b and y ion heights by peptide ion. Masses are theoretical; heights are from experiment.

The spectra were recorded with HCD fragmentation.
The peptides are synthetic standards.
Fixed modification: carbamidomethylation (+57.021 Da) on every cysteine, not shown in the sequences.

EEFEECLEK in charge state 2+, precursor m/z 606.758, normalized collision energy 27
147.113: 22 "y1"
259.092: 47 "b2"
276.155: 22 "y2"
389.239: 15 "y3"
404.181: 2 "y6²⁺"
406.161: 13 "b3"
477.715: 58 "y7²⁺"
535.203: 1 "b4"
542.237: 1 "y8²⁺"
549.270: 51 "y4"
664.246: 1 "b5"
678.313: 100 "y5"
807.355: 83 "y6"
824.277: 1 "b6"
954.424: 92 "y7"
1066.403: 1 "b8"
1083.466: 4 "y8"

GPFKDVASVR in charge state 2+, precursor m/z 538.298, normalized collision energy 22
155.081: 31 "b2"
175.119: 17 "y1"
274.187: 3 "y2"
302.150: 38 "b3"
361.219: 12 "y3"
387.727: 13 "y7²⁺"
430.245: 25 "b4"
432.257: 20 "y4"
461.261: 27 "y8²⁺"
509.788: 19 "y9²⁺"
531.325: 40 "y5"
545.272: 26 "b5"
644.340: 13 "b6"
646.352: 100 "y6"
715.377: 9 "b7"
774.447: 40 "y7"
802.409: 3 "b8"
901.478: 9 "b9"
921.515: 23 "y8"

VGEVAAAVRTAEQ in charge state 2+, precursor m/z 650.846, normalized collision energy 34
147.076: 16 "y1"
157.097: 30 "b2"
276.119: 2 "y2"
286.140: 100 "b3"
347.156: 1 "y3"
385.208: 8 "b4"
387.709: 1 "y7²⁺"
423.227: 1 "y8²⁺"
448.204: 2 "y4"
456.245: 4 "b5"
508.280: 1 "y10²⁺"
527.282: 2 "b6"
598.320: 2 "b7"
604.305: 14 "y5"
697.388: 1 "b8"
703.373: 20 "y6"
774.410: 37 "y7"
845.448: 59 "y8"
853.489: 2 "b9"
916.485: 75 "y9"
954.537: 1 "b10"
1015.553: 16 "y10"
1025.574: 3 "b11"
1144.596: 2 "y11"
1154.616: 5 "b12"
1201.617: 8 "y12"

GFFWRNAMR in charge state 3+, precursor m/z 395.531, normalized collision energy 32
175.119: 26 "y1"
205.097: 6 "b2"
246.123: 1 "y4²⁺"
306.159: 11 "y2"
324.174: 11 "y5²⁺"
377.197: 4 "y3"
417.214: 46 "y6²⁺"
490.748: 100 "y7²⁺"
491.239: 67 "y4"
564.282: 1 "y8²⁺"
647.341: 4 "y5"
808.389: 1 "b6"

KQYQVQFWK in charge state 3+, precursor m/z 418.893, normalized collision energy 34
147.113: 100 "y1"
257.161: 12 "b2"
274.645: 3 "b4²⁺"
333.192: 48 "y2"
420.224: 26 "b3"
480.261: 28 "y3"
548.283: 14 "b4"
608.319: 13 "y4"
647.351: 6 "b5"
707.388: 8 "y5"

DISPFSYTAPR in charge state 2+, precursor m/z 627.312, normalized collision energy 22
175.119: 1 "y1"
229.118: 25 "b2"
272.172: 6 "y2"
304.164: 1 "y5²⁺"
316.150: 20 "b3"
343.209: 4 "y3"
413.203: 1 "b4"
421.214: 2 "y7²⁺"
444.257: 6 "y4"
469.740: 100 "y8²⁺"
513.256: 85 "y9²⁺"
560.271: 1 "b5"
569.798: 1 "y10²⁺"
607.320: 7 "y5"
647.304: 2 "b6"
694.352: 12 "y6"
841.420: 6 "y7"
911.415: 1 "b8"
938.473: 40 "y8"
982.452: 1 "b9"
1025.505: 26 "y9"